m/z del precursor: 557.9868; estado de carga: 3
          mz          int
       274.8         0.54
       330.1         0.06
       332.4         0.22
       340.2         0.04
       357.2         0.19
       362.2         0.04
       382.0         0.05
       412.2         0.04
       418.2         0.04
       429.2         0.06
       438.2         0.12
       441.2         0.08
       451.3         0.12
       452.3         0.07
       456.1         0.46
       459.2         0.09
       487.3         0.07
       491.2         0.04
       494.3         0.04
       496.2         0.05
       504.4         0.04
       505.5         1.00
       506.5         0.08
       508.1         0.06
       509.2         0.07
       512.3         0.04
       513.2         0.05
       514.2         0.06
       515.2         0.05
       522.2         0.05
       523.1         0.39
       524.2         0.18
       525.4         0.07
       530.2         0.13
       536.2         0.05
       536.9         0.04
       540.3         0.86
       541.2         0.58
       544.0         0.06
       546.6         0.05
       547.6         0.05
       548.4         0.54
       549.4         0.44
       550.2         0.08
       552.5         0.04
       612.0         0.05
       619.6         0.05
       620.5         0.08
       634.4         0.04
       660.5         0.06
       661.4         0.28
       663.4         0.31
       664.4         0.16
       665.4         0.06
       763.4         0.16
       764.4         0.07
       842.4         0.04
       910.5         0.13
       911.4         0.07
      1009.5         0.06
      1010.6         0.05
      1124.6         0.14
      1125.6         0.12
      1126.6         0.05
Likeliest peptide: [TMTpro]-LSEEFVDPK[TMTpro] - 99%
Modified residues: a TMTpro tag on the N-terminus and a TMTpro tag on K9; Formula: C64[13C]14H124N12[15N]4O23; Monoisotopic mass: 1670.9376 Da; Mass error: +0.6 ppm; Intensity explained: 43%; Cleavages seen: 6 of 8; From protein: Vang-like protein 2 (VANGL2, Q9ULK5); Position in protein: 499-507
Explained peaks: y_1 at 451.3; y_2 at 548.4; y_2++ at 274.8; y_3 at 663.4; y_3++ at 332.4; b_3 at 634.4; b_4 at 763.4; b_5 at 910.5; b_5++ at 456.1; b_6 at 1009.5; b_6++ at 505.5; b_7 at 1124.6; b_2-H2O at 487.3; y_3 iso1 at 664.4; b_4 iso1 at 764.4; b_5 iso1 at 911.4

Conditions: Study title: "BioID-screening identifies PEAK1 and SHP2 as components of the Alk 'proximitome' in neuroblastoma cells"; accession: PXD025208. The sample was obtained from Homo sapiens. Sample details: strain: neuroblastoma cell line expressing inducible ALK-BirA*; material: cells; extract: streptavidin pull-down of biotinylated proteins. Digest: trypsin. Run on Orbitrap Fusion Lumos, fragmented with CID. Expect fragment mass errors of up to 0.5 m/z.